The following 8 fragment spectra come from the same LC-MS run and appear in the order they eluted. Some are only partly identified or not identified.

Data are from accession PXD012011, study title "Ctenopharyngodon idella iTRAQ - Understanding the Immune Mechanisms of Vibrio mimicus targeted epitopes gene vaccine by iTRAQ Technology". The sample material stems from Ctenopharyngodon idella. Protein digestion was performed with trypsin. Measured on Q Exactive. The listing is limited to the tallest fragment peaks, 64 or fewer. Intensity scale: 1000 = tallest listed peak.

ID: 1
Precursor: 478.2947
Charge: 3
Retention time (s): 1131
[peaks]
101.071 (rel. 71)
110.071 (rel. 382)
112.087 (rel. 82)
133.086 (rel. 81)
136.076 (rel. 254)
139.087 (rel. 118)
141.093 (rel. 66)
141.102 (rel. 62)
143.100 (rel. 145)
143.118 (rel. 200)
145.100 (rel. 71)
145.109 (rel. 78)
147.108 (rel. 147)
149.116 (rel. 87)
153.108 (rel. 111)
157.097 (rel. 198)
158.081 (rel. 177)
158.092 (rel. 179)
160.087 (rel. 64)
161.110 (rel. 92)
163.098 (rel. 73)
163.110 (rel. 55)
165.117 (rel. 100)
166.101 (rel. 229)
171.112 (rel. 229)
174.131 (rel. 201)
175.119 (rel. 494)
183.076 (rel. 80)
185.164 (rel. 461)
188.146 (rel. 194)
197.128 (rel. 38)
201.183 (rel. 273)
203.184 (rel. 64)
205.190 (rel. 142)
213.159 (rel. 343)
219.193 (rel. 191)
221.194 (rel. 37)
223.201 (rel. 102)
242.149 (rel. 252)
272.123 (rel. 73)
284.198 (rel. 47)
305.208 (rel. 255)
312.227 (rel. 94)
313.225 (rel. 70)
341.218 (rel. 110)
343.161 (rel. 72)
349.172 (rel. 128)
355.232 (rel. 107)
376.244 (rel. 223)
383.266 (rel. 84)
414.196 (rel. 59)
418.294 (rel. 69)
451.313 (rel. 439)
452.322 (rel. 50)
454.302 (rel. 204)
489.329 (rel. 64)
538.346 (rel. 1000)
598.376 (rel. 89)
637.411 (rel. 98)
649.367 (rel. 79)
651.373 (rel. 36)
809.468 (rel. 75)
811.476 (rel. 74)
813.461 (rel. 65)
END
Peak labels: y1 = 451.313 | y2 = 538.346 | y3 = 637.411 | b2 = 213.159 | b3 = 312.227 | b4 = 383.266 | b5 = 454.302 | a2 = 185.164 | int(VAA) = 242.149 | int(VGD) = 272.123 | int(IVA) = 284.198 | int(VAAV) = 341.218 | int(AVGD) = 343.161 | int(IVAA) = 355.232
Best candidate: VIVAAVGDAVSK[iTRAQ8plex] [confident, 99%]
Formula: C57[13C]7H113N16[15N]O19; Precursor error: +1.3 ppm; Matched intensity: 34%; Bond coverage: 7 of 11

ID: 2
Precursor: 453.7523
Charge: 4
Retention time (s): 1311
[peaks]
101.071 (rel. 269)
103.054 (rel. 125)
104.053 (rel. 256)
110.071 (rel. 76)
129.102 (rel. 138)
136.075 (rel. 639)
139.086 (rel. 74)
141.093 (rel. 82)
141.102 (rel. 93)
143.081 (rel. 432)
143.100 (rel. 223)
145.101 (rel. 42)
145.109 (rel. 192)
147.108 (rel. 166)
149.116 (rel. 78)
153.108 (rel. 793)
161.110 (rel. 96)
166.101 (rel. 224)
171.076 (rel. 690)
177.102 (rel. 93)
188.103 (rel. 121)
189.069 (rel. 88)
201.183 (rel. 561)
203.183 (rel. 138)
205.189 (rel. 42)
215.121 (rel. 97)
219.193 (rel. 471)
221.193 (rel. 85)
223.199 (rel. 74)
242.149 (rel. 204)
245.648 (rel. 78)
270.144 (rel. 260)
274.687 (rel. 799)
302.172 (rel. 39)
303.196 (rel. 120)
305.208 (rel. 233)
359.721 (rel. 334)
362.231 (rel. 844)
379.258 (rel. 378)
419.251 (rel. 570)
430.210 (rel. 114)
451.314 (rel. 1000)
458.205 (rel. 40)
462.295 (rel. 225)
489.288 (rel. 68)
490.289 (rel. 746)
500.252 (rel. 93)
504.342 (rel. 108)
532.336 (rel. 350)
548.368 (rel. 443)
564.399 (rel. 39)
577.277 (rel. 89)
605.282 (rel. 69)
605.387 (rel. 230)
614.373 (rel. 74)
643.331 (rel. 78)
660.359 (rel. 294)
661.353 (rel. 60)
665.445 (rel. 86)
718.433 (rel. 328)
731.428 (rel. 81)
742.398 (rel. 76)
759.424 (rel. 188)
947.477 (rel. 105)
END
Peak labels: y1 = 451.314 | y2 = 548.368 | y2++ = 274.687 | y3 = 605.387 | y3++ = 303.196 | y4 = 718.433 | y4++ = 359.721 | b1 = 362.231 | b2 = 490.289 | b4 = 660.359 | b5 = 759.424 | b7 = 947.477 | b4-NH3 = 643.331 | b5-NH3 = 742.398 | a2 = 462.295 | a5 = 731.428 | int(P[Oxidation]GV) = 270.144 | int(P[Oxidation]GVMG) = 458.205 | imm(Q) = 101.071 | imm(M) = 104.053 | cleaved tag = 305.208
Best candidate: [iTRAQ8plex]-GQP[Oxidation]GVMGFP[Oxidation]GPK[iTRAQ8plex] [likely, 75%]

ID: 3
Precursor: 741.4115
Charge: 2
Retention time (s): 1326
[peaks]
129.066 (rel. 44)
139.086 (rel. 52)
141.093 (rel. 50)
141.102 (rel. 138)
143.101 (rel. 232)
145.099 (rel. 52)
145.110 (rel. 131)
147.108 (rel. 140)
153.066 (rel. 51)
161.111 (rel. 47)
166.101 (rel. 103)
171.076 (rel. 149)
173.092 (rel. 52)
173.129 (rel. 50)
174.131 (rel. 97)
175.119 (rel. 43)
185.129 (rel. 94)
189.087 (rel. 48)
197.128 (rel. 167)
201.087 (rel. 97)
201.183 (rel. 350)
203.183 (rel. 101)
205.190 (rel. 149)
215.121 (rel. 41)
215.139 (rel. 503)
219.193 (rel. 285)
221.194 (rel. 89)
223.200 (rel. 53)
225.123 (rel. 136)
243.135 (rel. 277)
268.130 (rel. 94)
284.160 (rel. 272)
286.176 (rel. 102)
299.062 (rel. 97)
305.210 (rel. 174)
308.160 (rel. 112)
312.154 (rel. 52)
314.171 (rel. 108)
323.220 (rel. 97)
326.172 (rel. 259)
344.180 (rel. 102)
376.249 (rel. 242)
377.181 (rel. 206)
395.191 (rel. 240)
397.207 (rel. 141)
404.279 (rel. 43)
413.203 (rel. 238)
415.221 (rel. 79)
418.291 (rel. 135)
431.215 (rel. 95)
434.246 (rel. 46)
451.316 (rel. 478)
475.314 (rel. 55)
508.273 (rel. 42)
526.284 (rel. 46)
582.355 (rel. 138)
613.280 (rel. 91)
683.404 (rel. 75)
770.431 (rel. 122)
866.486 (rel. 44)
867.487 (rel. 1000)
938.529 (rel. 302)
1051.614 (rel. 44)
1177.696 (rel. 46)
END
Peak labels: y1 = 451.316 | y2 = 582.355 | y3 = 683.404 | y4 = 770.431 | y5 = 867.487 | y5++ = 434.246 | y6 = 938.529 | y7 = 1051.614 | b2 = 243.135 | b3 = 344.180 | b4 = 431.215 | b2-H2O = 225.123 | b3-H2O = 326.172 | b4-H2O = 413.203 | b5-H2O = 526.284 | a2 = 215.139 | int(TS-H2O) = 171.076 | int(LA) = 185.129 | int(TS) = 189.087 | cleaved tag = 305.210
Best candidate: EITSLAPSTMK[iTRAQ8plex] [confident, 99%]
Formula: C57[13C]7H112N15[15N]O21S; Precursor error: -2.0 ppm; Matched intensity: 47%; Bond coverage: 9 of 10

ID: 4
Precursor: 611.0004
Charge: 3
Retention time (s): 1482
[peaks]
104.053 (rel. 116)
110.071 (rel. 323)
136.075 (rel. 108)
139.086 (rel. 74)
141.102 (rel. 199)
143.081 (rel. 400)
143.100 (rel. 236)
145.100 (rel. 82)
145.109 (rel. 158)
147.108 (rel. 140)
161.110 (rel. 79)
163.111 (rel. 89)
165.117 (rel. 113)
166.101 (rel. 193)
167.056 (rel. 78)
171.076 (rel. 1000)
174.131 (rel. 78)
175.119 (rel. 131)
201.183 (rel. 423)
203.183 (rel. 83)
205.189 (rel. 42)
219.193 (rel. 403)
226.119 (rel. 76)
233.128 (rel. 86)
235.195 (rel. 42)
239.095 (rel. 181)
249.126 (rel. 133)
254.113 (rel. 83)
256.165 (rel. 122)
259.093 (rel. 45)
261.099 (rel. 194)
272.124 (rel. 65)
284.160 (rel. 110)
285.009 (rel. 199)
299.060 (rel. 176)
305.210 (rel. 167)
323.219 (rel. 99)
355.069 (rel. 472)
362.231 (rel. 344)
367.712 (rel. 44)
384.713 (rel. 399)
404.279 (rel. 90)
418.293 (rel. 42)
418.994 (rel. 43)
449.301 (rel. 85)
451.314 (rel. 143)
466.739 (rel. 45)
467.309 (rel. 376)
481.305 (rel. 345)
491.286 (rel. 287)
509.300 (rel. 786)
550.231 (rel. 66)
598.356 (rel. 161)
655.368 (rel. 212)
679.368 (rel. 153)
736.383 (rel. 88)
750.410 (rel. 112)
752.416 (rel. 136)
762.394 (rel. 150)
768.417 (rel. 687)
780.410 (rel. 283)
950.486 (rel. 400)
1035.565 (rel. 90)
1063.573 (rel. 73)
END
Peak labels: y1 = 451.314 | y2 = 598.356 | y3 = 655.368 | y4 = 768.417 | y4++ = 384.713 | b1 = 362.231 | b2 = 509.300 | b4 = 679.368 | b5 = 780.410 | b7 = 950.486 | b8 = 1063.573 | y4-H2O = 750.410 | b2-H2O = 491.286 | b5-H2O = 762.394 | a2 = 481.305 | a5 = 752.416 | int(P[Oxidation]GT-H2O) = 254.113 | int(P[Oxidation]GT) = 272.124 | int(P[Oxidation]GL) = 284.160 | imm(M) = 104.053 | cleaved tag = 305.210
Best candidate: [iTRAQ8plex]-GFP[Oxidation]GTP[Oxidation]GLP[Oxidation]GM[Oxidation]K[iTRAQ8plex] [likely, 75%]

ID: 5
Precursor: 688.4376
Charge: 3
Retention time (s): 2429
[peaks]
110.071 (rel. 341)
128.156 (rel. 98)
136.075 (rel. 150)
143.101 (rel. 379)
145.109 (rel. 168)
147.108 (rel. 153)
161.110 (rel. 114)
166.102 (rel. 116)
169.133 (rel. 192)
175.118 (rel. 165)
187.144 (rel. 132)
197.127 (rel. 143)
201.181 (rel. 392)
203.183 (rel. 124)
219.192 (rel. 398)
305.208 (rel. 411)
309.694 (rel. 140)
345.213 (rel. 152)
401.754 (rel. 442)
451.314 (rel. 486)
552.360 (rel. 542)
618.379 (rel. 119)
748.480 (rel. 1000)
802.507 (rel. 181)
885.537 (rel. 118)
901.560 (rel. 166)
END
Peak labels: y1 = 451.314 | y2 = 552.360 | y4 = 748.480 | b3 = 618.379 | b3++ = 309.694 | b4++ = 345.213 | b5 = 802.507 | b5++ = 401.754 | b6 = 901.560 | int(PV-CO) = 169.133 | int(PV) = 197.127 | cleaved tag = 305.208
Best candidate: [iTRAQ8plex]-KGQALVTLSLPVTK[iTRAQ8plex] [probable, 85%] or K[iTRAQ8plex]GQALVTLSLPVTK[iTRAQ8plex] [unlikely, 5%]
Same sequence; the site is what is uncertain.
Formula: C80[13C]14H167N23[15N]2O25; Precursor error: -3.2 ppm; Matched intensity: 58%; Bond coverage: 7 of 13

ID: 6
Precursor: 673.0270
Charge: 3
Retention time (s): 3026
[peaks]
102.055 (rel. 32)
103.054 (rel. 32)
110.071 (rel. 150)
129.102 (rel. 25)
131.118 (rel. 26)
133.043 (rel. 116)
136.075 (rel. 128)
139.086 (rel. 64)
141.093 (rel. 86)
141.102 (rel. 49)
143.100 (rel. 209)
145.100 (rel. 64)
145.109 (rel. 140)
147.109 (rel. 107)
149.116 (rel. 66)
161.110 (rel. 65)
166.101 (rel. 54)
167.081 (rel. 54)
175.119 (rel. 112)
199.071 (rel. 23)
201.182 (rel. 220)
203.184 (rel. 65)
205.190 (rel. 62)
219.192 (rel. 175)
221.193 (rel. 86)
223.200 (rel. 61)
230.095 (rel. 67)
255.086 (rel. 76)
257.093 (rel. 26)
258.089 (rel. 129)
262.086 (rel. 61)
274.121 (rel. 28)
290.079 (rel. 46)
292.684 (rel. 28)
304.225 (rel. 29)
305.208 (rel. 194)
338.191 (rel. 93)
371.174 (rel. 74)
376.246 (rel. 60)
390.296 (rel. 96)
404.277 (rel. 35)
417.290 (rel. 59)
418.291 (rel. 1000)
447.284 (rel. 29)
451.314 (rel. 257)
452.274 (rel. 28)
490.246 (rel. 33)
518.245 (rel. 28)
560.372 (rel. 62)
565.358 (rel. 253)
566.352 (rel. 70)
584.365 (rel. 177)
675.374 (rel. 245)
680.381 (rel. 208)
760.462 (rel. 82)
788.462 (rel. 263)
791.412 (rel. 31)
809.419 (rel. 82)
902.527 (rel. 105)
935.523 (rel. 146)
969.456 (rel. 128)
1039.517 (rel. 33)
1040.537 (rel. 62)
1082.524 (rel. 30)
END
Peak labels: y1 = 451.314 | y2 = 565.358 | y3 = 680.381 | y4 = 809.419 | y5 = 969.456 | y6 = 1082.524 | b1 = 418.291 | b3 = 675.374 | b4 = 788.462 | b5 = 935.523 | y4-H2O = 791.412 | a1 = 390.296 | a4 = 760.462 | int(PC[Carbamidomethyl]-CO) = 230.095 | int(PC[Carbamidomethyl]) = 258.089 | int(C[Carbamidomethyl]E-CO) = 262.086 | int(C[Carbamidomethyl]I) = 274.121 | int(C[Carbamidomethyl]E) = 290.079 | int(PC[Carbamidomethyl]I) = 371.174 | imm(E) = 102.055 | imm(C(cam)) = 133.043 | cleaved tag = 305.208
Best candidate: [iTRAQ8plex]-LPC[Carbamidomethyl]IFIC[Carbamidomethyl]EN[Deamidated]NK[iTRAQ8plex] [confident, 98%]
Formula: C75[13C]14H145N21[15N]2O25S2; Precursor error: -2.1 ppm; Matched intensity: 53%; Bond coverage: 9 of 10

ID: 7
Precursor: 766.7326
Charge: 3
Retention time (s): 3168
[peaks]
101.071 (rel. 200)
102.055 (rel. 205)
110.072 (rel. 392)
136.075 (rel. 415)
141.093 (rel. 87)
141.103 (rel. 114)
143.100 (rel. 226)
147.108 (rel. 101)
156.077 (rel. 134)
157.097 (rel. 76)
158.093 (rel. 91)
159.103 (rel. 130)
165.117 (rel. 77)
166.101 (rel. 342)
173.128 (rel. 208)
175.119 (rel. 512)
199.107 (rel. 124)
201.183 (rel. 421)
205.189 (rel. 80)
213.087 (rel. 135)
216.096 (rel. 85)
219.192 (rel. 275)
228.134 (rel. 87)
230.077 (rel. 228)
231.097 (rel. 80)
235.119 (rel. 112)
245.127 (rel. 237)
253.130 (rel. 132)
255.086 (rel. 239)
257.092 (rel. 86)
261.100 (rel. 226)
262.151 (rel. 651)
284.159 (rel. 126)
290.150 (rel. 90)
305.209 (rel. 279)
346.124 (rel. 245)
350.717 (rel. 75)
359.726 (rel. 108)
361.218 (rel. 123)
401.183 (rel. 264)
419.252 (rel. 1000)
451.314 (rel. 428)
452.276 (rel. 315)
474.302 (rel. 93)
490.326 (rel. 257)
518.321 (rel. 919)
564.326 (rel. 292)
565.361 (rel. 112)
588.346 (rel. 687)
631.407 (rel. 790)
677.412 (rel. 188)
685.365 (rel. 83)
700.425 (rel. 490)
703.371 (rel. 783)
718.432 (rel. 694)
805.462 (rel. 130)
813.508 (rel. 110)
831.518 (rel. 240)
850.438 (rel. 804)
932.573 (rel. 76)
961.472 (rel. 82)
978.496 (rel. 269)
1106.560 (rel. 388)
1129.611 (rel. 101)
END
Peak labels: y1 = 175.119 | y2 = 262.151 | y3 = 361.218 | y4 = 474.302 | y5 = 588.346 | y6 = 703.371 | y7 = 850.438 | y8 = 978.496 | b1 = 419.252 | b2 = 518.321 | b3 = 631.407 | b4 = 718.432 | b5 = 831.518 | b6 = 932.573 | y1-NH3 = 158.093 | y2-NH3 = 245.127 | y6-H2O = 685.365 | y8-NH3 = 961.472 | b4-H2O = 700.425 | b5-H2O = 813.508 | a2 = 490.326 | int(TE-H2O) = 213.087 | int(SQ) = 216.096 | int(NL) = 228.134 | int(N[Deamidated]N) = 230.077 | int(TE) = 231.097 | int(TED) = 346.124 | imm(Q) = 101.071 | imm(E) = 102.055
Best candidate: [iTRAQ8plex]-NVLSLTEDGSQFN[Deamidated]NLVSR [probable, 95%]
Formula: C91[13C]7H160N27[15N]O35; Precursor error: -2.0 ppm; Matched intensity: 60%; Bond coverage: 14 of 17

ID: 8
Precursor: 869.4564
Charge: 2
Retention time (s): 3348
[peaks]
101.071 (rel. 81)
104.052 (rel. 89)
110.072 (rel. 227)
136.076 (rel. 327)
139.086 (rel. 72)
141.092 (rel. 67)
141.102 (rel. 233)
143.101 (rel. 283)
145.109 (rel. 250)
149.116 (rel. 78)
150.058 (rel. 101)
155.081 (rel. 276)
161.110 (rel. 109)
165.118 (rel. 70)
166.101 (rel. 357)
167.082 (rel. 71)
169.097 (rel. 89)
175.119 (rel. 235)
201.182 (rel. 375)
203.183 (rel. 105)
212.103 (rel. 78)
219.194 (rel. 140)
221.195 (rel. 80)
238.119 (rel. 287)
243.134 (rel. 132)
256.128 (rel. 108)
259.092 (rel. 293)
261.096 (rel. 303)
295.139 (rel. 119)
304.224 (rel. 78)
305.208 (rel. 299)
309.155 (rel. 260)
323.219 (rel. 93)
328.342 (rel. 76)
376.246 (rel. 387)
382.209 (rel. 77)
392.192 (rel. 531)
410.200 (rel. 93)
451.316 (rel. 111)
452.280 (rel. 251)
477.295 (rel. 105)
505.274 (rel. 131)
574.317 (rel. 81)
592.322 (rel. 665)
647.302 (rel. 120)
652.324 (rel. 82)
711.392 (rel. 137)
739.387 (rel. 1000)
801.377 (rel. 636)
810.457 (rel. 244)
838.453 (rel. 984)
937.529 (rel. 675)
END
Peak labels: y1 = 150.058 | y3 = 392.192 | y6 = 647.302 | y8 = 801.377 | b1 = 376.246 | b2 = 477.295 | b3 = 592.322 | b4 = 739.387 | b5 = 838.453 | b6 = 937.529 | b3-H2O = 574.317 | a4 = 711.392 | a5 = 810.457 | int(PG) = 155.081 | int(GPG) = 212.103 | int(PGT-H2O) = 238.119 | int(LE) = 243.134 | int(PGT) = 256.128 | int(PGPG) = 309.155 | int(PGPGT) = 410.200 | imm(M) = 104.052
Best candidate: [iTRAQ8plex]-ATDFVVPGPGTLEM [confident, 99%]
Formula: C71[13C]7H124N17[15N]O24S; Precursor error: +1.2 ppm; Matched intensity: 58%; Bond coverage: 9 of 13